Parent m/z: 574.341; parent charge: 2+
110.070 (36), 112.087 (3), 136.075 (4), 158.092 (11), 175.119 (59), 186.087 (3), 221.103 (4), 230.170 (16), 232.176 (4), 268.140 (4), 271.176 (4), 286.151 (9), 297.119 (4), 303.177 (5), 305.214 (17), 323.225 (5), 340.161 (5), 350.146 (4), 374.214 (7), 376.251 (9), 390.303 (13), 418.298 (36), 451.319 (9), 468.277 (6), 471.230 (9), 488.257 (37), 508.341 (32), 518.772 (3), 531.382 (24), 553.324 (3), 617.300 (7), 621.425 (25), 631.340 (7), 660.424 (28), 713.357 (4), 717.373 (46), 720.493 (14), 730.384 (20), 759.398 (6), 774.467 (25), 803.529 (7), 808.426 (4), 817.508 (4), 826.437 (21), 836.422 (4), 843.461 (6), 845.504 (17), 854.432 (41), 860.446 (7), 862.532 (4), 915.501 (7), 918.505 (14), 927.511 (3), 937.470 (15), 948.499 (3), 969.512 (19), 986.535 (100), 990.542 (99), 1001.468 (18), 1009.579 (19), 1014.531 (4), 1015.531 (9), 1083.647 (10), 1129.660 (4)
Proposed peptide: (tmtpro)-LLENAQR, 65%; else (tmtpro)-ILENAQR, 35%
Neutral mass: 1146.667 Da
Explained peaks for the first candidate:
m/z 175.12: y1
m/z 303.18: y2
m/z 374.21: y3
m/z 488.26: y4
m/z 617.30: y5
m/z 730.38: y6
m/z 418.30: b1
m/z 531.38: b2
m/z 660.42: b3
m/z 774.47: b4
m/z 845.50: b5
m/z 158.09: y1-NH3
m/z 286.15: y2-NH3
m/z 471.23: y4-NH3
m/z 713.36: y6-NH3
m/z 390.30: a1
m/z 817.51: a5
m/z 112.09: imm(R-NH3)
m/z 305.21: cleaved tag

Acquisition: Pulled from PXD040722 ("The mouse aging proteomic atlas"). Material from Mus musculus was analysed. Sample details: strain: C57BL/6J; genotype: wild type; mixed in run: ages 6, 15, 24 and 30 months. Digestion enzyme: trypsin. Acquired on Orbitrap Fusion Lumos.